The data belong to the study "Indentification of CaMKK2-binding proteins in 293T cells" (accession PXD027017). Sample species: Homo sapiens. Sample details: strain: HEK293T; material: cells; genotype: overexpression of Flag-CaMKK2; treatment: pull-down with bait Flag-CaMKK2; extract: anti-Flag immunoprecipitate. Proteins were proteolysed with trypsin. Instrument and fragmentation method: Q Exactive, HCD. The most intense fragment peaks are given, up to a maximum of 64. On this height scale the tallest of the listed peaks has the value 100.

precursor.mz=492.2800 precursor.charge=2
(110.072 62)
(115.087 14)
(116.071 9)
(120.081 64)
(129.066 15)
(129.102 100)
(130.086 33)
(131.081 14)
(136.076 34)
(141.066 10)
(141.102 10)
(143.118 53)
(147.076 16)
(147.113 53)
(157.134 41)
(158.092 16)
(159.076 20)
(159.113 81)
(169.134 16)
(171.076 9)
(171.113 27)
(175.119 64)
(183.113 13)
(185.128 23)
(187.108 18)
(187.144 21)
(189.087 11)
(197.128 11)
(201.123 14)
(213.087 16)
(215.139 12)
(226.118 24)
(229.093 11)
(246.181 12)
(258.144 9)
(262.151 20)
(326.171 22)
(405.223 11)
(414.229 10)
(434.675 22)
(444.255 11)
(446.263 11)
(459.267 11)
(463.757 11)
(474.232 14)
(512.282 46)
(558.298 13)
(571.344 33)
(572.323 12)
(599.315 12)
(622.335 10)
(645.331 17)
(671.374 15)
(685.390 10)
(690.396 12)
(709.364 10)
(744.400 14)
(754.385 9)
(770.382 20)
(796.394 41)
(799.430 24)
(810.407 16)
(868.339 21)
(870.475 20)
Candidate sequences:
- LANNPDIVK (0.99)
Mods: none
Monoisotopic mass: 982.5447 Da
Precursor error: +0.7 ppm
Matched intensity: 24%
Observed mass: 982.545 Da
Residues whose order the peaks leave open: P5-I7
Identified fragments: 129.10 = y1-H2O, 147.11 = y1, 157.13 = a2, 130.09 = y1-NH3, 571.34 = y5, 799.43 = y7, 185.13 = b2, 870.48 = y8, 246.18 = y2, 685.39 = y6